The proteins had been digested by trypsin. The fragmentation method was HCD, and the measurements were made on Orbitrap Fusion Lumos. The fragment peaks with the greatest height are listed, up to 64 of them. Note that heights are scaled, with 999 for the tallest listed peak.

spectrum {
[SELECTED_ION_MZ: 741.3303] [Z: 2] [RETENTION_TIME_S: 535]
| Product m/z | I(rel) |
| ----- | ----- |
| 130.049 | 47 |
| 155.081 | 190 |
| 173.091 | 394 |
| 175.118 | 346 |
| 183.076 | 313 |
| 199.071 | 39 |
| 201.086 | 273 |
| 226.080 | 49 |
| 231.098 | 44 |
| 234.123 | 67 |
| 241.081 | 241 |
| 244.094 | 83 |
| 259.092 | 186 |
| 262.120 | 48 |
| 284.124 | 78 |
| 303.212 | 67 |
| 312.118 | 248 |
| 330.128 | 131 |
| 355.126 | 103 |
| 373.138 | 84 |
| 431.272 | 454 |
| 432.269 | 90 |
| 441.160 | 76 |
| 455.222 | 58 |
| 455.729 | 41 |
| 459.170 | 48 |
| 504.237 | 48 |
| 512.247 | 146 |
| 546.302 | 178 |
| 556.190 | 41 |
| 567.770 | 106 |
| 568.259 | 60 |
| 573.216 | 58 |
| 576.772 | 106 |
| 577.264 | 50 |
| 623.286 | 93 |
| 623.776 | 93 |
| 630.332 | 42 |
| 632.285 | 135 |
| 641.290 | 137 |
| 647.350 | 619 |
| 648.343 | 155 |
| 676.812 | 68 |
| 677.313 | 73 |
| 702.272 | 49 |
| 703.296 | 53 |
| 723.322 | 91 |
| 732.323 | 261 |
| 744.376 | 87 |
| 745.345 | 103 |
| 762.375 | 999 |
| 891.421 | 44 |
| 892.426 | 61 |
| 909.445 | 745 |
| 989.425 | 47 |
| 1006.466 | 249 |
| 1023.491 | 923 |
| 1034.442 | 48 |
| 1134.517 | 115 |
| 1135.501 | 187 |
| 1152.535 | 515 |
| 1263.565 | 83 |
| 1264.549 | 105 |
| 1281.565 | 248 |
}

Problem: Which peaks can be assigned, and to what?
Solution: 173.091 = a_2, 175.118 = y_1, 183.076 = b_2-H2O, 201.086 = b_2, 226.080 = internal EN-H2O, 231.098 = internal EE-CO, 234.123 = internal NF-CO, 241.081 = internal EE-H2O, 244.094 = internal EN, 259.092 = internal EE, 262.120 = internal NF, 303.212 = y_2, 312.118 = b_3-H2O, 330.128 = b_3, 355.126 = internal EEN-H2O, 373.138 = internal EEN, 431.272 = y_3, 441.160 = b_4-H2O, 455.222 = y_7++, 459.170 = b_4, 512.247 = y_8++, 546.302 = y_4, 556.190 = b_5-NH3, 567.770 = y_9-H2O++, 568.259 = y_9-NH3++, 573.216 = b_5, 576.772 = y_9++, 630.332 = y_5-NH3, 632.285 = y_10-H2O++, 641.290 = y_10++, 647.350 = y_5, 676.812 = y_11++, 677.313 = y_11++ isotope, 702.272 = b_6-H2O, 732.323 = prec-H2O++, 744.376 = y_6-H2O, 745.345 = y_6-NH3, 762.375 = y_6, 891.421 = y_7-H2O, 892.426 = y_7-NH3, 909.445 = y_7, 1006.466 = y_8-NH3, 1023.491 = y_8, 1134.517 = y_9-H2O, 1135.501 = y_9-NH3, 1152.535 = y_9, 1263.565 = y_10-H2O, 1264.549 = y_10-NH3, 1281.565 = y_10

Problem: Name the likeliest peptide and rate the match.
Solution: EAEENFDTDQKR (firm)